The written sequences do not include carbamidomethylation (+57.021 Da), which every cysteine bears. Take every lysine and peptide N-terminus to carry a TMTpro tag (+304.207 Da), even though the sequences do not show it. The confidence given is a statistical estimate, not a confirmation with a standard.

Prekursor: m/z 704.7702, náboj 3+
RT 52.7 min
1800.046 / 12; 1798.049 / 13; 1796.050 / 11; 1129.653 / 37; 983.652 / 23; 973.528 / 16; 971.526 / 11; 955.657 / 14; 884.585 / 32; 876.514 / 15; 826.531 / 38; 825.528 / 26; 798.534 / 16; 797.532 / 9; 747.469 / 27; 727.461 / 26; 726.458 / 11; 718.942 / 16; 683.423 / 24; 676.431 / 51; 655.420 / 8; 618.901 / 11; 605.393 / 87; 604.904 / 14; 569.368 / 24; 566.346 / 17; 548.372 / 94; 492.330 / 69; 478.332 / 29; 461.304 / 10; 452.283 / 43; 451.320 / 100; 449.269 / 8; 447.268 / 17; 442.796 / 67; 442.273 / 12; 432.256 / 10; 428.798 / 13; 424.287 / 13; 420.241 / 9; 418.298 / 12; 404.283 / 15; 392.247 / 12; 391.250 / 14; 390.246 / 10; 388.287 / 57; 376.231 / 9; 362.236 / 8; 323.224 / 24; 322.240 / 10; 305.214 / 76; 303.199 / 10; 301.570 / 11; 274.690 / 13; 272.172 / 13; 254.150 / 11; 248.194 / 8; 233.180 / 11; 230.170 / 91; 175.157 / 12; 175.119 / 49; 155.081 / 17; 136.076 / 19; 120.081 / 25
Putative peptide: FKVPGVEAAGPK
Reliability: firm, 99%
Mods: only the fixed ones
Mass error: -1.7 ppm
Matched intensity: 56%
Protein: AHNAK nucleoprotein (Ahnak, A0ABK0LFP9)
Neutral mass: 2111.289 Da
Peak annotations: 451.320 -> y1+ +K | 548.372 -> y2+ +P | 274.690 -> y2++ | 605.393 -> y3+ +G | 303.199 -> y3++ | 676.431 -> y4+ +A | 747.469 -> y5+ +A | 876.514 -> y6+ +E | 1129.653 -> y9+ +PGV | 452.283 -> b1+ +F | 884.585 -> b2+ +K | 442.796 -> b2++ | 983.652 -> b3+ +V | 492.330 -> b3++ | 569.368 -> b5++ +PG | 618.901 -> b6++ +V | 683.423 -> b7++ +E | 718.942 -> b8++ +A | 424.287 -> a1+ | 955.657 -> a3+ | 155.081 -> internal-PG | 254.150 -> internal-VPG | 120.081 -> imm(F) | 305.214 -> tag ion

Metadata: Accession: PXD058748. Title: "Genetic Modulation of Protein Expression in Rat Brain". Taxonomy: Rattus norvegicus. The sample: material: whole brain. Protease: trypsin. The spectra come from Orbitrap Fusion, and fragmentation was by HCD.